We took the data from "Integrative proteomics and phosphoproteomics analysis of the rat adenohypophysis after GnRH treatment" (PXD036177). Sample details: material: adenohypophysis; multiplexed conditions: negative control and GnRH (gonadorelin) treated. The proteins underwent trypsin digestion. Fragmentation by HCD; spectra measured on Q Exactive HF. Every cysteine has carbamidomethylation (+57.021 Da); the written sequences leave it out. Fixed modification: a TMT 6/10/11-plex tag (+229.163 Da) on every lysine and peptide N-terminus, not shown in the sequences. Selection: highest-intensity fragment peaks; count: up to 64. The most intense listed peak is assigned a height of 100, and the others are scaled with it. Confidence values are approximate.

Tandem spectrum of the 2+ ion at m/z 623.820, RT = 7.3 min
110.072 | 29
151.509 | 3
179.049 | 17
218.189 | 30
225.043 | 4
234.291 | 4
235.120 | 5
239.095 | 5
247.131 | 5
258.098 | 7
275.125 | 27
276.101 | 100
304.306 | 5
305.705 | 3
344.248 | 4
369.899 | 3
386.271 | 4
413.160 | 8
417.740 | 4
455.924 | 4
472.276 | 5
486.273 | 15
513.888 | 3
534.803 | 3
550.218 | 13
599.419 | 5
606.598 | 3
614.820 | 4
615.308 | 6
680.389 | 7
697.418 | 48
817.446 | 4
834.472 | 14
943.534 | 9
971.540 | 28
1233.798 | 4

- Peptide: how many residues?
  8 residues.

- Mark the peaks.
  179.049 y1 +C
276.101 y2 +P
413.160 y3 +H
550.218 y4 +H
386.271 b1 +R
697.418 b4 +VPD
834.472 b5 +H
417.740 b5++
971.540 b6 +H
486.273 b6++
534.803 b7++ +P
680.389 b4-NH3
817.446 b5-NH3
614.820 p-H2O++
615.308 p-NH3++
235.120 internal-HP
247.131 internal-HH-CO
275.125 internal-HH
110.072 immonium H

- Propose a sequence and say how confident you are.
  RVPDHHPC
Estimated probability: 99%

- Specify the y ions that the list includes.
  y1, y2, y3 and y4.

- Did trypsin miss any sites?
  Missed after R1; count 1.

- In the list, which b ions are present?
  b1, b4, b5, b6 and b7.

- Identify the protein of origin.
  T-complex protein 1 subunit beta (Cct2, Q5XIM9), residues 528 to 535.